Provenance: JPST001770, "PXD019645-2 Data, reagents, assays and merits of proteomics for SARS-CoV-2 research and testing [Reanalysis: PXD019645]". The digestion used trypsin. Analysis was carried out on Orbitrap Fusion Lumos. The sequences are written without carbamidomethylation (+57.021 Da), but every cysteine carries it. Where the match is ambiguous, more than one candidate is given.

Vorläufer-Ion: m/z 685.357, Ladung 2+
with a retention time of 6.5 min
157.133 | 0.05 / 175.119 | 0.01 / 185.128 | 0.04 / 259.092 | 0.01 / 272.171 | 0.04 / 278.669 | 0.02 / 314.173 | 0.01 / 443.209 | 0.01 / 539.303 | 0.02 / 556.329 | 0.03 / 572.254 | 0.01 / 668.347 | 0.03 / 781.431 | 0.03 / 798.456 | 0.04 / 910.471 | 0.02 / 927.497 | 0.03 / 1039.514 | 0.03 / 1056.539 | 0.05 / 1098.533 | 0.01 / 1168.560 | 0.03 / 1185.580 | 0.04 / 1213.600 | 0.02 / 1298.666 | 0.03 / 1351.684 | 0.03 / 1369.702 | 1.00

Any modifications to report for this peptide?
None.

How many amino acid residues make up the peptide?
A total of 11 residues.

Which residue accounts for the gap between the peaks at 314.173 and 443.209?
It works out to 129.036, which fits glutamate (E) (residue mass 129.043).

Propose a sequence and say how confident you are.
1. ALEEELEQRPR (confidence 0.99)

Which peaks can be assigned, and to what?
1369.702 precursor, 1056.539 y8, 157.133 a2, 272.171 y2, 798.456 y6, 1185.580 y9, 185.128 b2, 668.347 y5-NH3, 556.329 y4, 1168.560 y9-NH3, 927.497 y7, 1039.514 y8-NH3, 781.431 y6-NH3, 1298.666 y10, 910.471 y7-NH3, 539.303 y4-NH3, 314.173 b3, 443.209 b4, 1098.533 b9, 175.119 y1, 572.254 b5

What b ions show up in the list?
b2, b3, b4, b5 and b9.

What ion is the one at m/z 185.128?
The signal at m/z 185.128 is annotated b2: the first 2 residues (AL), charge 1+.

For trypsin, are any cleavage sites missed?
None present.

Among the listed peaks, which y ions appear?
y1, y2, y4, y6, y7, y8, y9 and y10.